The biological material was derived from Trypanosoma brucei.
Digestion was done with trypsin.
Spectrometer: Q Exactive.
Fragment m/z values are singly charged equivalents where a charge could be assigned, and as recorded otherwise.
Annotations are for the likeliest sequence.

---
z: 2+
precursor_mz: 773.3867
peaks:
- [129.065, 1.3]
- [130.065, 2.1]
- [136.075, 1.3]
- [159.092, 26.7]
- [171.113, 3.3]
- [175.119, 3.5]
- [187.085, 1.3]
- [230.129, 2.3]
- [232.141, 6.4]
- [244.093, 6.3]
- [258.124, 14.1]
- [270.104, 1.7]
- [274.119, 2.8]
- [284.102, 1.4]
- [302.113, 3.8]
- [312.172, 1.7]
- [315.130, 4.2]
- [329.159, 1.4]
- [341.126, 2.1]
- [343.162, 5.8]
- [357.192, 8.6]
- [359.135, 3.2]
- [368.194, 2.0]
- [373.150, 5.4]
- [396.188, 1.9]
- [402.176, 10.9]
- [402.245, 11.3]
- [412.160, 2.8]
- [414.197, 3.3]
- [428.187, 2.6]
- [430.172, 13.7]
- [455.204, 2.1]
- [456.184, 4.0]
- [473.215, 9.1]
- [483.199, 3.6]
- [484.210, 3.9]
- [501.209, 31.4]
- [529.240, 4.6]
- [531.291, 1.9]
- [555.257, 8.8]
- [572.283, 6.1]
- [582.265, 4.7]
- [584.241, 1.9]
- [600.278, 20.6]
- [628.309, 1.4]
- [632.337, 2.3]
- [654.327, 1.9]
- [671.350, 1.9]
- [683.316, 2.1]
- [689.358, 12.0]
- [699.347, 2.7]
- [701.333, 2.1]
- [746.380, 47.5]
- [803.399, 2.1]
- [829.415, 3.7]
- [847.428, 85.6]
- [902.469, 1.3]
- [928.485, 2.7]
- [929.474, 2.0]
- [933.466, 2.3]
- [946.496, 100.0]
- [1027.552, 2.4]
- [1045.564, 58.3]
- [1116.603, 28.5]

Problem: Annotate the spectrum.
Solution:
175.119 → y(1) +R
232.141 → y(2) +G
402.245 → y(4) +GI
531.291 → y(5) +E
632.337 → y(6) +T
689.358 → y(7) +G
746.380 → y(8) +G
847.428 → y(9) +T
946.496 → y(10) +V
1045.564 → y(11) +V
1116.603 → y(12) +A
129.065 → b(2) +AG
244.093 → b(3) +D
430.172 → b(4) +W
501.209 → b(5) +A
600.278 → b(6) +V
699.347 → b(7) +V
671.350 → y(7)-18
829.415 → y(9)-18
928.485 → y(10)-18
929.474 → y(10)-17
1027.552 → y(11)-18
412.160 → b(4)-18
483.199 → b(5)-18
582.265 → b(6)-18
402.176 → a(4)
473.215 → a(5)
572.283 → a(6)
171.113 → internal AV
230.129 → internal WA-28
258.124 → internal WA
274.119 → internal DW-28
302.113 → internal DW
357.192 → internal WAV
359.135 → internal GDW
373.150 → internal DWA
159.092 → W immonium

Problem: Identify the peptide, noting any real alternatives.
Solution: AGDWAVVTGGTEGIGR - 99%

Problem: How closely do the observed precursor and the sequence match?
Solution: m/z (calc) = 773.3864; error = +0.3 ppm.

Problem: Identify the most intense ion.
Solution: The peak at m/z 946.496 belongs to y(10), i.e. the last 10 residues (VTGGTEGIGR), charge 1+.